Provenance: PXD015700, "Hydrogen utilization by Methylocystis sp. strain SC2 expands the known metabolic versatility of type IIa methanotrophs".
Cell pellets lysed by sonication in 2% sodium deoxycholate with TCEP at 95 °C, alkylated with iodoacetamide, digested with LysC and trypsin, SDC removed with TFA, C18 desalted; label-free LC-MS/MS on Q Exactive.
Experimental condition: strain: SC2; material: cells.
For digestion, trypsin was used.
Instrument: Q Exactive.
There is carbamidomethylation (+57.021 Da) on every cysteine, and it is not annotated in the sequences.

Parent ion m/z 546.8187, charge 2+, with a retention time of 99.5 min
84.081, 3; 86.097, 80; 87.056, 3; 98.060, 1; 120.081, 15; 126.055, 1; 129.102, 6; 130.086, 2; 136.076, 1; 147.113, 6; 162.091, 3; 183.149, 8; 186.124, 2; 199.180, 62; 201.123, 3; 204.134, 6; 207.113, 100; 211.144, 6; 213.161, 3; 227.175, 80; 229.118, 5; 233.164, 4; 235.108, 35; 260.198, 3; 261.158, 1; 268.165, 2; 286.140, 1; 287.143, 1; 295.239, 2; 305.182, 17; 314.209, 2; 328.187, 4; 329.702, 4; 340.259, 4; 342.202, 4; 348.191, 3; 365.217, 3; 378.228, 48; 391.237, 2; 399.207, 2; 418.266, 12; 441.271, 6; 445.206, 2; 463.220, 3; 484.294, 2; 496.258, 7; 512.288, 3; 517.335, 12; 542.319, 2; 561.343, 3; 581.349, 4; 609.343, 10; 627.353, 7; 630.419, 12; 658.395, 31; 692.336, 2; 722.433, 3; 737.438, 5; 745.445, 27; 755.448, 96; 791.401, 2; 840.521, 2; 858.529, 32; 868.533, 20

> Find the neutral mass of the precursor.
1091.623 Da, the result of (m/z minus 1.00728) times 2.

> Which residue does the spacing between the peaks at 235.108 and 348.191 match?
The residue mass of leucine or isoleucine (L/I) is 113.084, which matches the gap of 113.083.

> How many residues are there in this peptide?
Its length is 10 residues.

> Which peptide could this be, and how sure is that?
1. SFLDIVLTGK	99%

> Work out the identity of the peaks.
207.113 = a2, 86.097 = immonium L/I, 235.108 = b2, 858.529 = y8, 745.445 = y7, 305.182 = y3, 120.081 = immonium F, 517.335 = y5, 418.266 = y4, 630.419 = y6, 204.134 = y2, 441.271 = internal LDIV, 147.113 = y1, 129.102 = y1-H2O, 229.118 = internal LD, 328.187 = internal DIV, 342.202 = internal LDI, 233.164 = internal FL-CO, 463.220 = b4, 201.123 = internal LD-CO, 348.191 = b3, 84.081 = immonium K-NH3, 213.161 = internal IV, 186.124 = y2-H2O, 130.086 = y1-NH3, 314.209 = internal VLT, 445.206 = b4-H2O, 840.521 = y8-H2O, 261.158 = internal FL

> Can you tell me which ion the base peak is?
Ion a2 is the peak at m/z 207.113: the first 2 residues (SF), charge 1+, minus CO.